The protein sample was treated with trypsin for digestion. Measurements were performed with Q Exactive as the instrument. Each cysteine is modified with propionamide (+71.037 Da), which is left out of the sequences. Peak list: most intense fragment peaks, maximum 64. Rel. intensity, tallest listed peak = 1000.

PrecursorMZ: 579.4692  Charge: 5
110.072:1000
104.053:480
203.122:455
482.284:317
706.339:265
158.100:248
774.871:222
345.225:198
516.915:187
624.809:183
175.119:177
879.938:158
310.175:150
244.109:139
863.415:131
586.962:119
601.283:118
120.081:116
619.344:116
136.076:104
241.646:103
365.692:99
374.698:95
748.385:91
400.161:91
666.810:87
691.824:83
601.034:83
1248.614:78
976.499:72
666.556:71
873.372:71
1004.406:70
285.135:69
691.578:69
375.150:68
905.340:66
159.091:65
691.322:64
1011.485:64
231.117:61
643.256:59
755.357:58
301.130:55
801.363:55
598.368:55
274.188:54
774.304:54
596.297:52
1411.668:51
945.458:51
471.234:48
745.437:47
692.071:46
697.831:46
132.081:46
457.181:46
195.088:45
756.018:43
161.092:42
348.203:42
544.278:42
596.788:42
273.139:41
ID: MVDFHGWMMPLHYGSQIDEHHAVR, probability 50% / MVDFHGWMMPLHYGSQLDEHHAVR, probability 50%
Measured neutral mass: 2892.310 Da
Assigned peaks, assuming the first: 175.119 y1+, 274.188 y2+, 345.225 y3+, 482.284 y4+, 241.646 y4++, 619.344 y5+, 310.175 y5++, 748.385 y6+, 374.698 y6++, 863.415 y7+, 976.499 y8+, 596.297 y10++, 1248.614 y11+, 624.809 y11++, 1411.668 y12+, 706.339 y12++, 471.234 y12+++, 774.871 y13++, 516.915 y13+++, 879.938 y15++, 586.962 y15+++, 945.458 y16++, 755.357 y19+++, 231.117 b2+, 873.372 b7+, 1004.406 b8+, 365.692 y6-H2O++, 697.831 y12-NH3++, 203.122 a2+, 195.088 int HG, 244.109 int GW, 285.135 int FH, 301.130 int HY, 348.203 int PLH, 375.150 int GWM, 400.161 int DFH, 457.181 int DFHG, 104.053 imm M, 110.072 imm H, 120.081 imm F, 136.076 imm Y, 159.091 imm W